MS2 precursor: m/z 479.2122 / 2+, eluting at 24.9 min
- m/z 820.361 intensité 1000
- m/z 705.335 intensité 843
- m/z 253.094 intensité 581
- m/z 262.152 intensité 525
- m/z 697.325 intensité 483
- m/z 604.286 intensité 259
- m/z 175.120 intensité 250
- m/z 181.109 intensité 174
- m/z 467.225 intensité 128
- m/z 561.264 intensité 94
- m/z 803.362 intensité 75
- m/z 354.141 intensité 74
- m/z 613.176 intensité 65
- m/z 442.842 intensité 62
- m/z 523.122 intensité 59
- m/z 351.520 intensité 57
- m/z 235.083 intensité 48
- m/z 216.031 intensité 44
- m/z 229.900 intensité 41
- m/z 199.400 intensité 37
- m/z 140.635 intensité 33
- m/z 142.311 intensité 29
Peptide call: HDTHYER
Estimated confidence: high
Other contenders: none
Formula: C40H56N14O14
Monoisotopic mass: 956.4100 Da
Precursor mass error: -0.2 ppm
Share of listed intensity explained: 64%
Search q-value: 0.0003
Neutral mass: 956.410 Da
Stretches of unproven order: Y5-E6
Assigned peaks:
mz,ion
175.120,y1
235.083,b2-H2O
253.094,b2
354.141,b3
467.225,y3
604.286,y4
705.335,y5
820.361,y6

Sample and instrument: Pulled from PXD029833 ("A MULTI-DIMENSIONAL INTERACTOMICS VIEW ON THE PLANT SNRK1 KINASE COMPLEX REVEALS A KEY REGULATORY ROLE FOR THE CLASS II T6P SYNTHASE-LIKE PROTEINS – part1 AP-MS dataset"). The sample was obtained from Arabidopsis thaliana. enzyme=trypsin.